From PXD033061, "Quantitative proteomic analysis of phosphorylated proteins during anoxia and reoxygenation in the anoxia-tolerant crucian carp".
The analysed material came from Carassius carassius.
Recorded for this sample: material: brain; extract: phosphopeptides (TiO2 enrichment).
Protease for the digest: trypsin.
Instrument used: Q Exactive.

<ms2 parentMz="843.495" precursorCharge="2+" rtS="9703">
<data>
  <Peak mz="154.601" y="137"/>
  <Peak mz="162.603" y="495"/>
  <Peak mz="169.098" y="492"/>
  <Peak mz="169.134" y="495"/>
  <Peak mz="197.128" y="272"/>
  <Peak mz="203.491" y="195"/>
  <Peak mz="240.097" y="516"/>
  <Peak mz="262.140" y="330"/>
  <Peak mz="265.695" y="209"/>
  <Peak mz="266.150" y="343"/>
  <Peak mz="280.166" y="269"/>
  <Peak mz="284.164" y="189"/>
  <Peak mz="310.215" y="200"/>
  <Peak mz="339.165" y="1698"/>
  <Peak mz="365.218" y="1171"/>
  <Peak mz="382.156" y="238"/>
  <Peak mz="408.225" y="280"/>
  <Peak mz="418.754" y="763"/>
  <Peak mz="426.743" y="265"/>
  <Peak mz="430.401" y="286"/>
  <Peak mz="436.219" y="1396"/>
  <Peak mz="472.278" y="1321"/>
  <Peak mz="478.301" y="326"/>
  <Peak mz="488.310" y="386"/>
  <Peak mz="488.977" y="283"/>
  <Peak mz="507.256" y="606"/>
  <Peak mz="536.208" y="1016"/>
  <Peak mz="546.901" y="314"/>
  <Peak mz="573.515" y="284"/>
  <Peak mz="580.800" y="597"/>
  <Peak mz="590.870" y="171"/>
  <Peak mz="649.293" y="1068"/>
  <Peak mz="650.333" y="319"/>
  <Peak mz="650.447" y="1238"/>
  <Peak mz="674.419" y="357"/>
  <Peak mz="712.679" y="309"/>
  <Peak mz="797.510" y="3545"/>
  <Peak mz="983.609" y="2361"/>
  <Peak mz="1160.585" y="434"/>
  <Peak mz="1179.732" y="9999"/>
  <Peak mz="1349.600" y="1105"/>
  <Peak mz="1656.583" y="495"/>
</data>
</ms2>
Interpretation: [-17.0265]-QQVPAPVSVPVILIDK (prob. 99%)
Modifications: cyclisation to pyroglutamate on the N-terminus | Chemical formula: C79H132N18O22 | Theoretical neutral mass: 1684.9764 Da | Bonds covered: 8 of 15 | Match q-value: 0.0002 | Source protein: KN motif and ankyrin repeat domain-containing protein 4-like isoform X1 (LOC113100372, A0A6P6PIQ7) | Location: 380-395
Labelled peaks: 262.140 = y2, 488.310 = y4, 797.510 = y7, 983.609 = y9, 1179.732 = y11, 674.419 = y13 2+, 240.097 = b2, 339.165 = b3, 436.219 = b4, 507.256 = b5, 408.225 = a4, 169.098 = int PA, 169.134 = int VP-CO, 197.128 = int VP, 266.150 = int PAP, 365.218 = int VPAP